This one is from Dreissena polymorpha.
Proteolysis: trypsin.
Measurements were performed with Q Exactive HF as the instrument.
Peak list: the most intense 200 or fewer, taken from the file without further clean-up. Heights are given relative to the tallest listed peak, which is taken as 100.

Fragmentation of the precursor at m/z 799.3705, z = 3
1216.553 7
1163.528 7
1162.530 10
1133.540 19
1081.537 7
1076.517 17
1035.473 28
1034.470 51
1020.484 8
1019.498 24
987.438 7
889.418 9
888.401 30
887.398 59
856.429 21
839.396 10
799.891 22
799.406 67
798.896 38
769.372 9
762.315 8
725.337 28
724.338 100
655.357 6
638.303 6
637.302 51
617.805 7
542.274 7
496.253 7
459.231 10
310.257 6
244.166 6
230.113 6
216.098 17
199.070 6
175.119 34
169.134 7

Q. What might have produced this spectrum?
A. SQSRPVNSYGGTQFYSGGANYR, probability 0.99

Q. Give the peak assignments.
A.
175.12	y1+
199.07	b2-NH3+
216.10	b2+
230.11	internal TQ
459.23	b4+
617.81	b12++
637.30	y6+
638.30	y6+ isotope
655.36	b6+
724.34	y7+
725.34	y7+ isotope
839.40	b8-NH3+
856.43	b8+
887.40	y8+
888.40	y8+ isotope
1019.50	b9+
1034.47	y9+
1035.47	y9+ isotope
1076.52	b10+
1133.54	b11+
1162.53	y10+
1163.53	y10+ isotope
1216.55	b12-H2O+

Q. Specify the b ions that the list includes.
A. b2, b4, b6, b8, b9, b10, b11 and b12.

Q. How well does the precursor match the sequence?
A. Theoretical m/z 799.3720; mass error -1.9 ppm.

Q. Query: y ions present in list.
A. y1, y6, y7, y8, y9 and y10.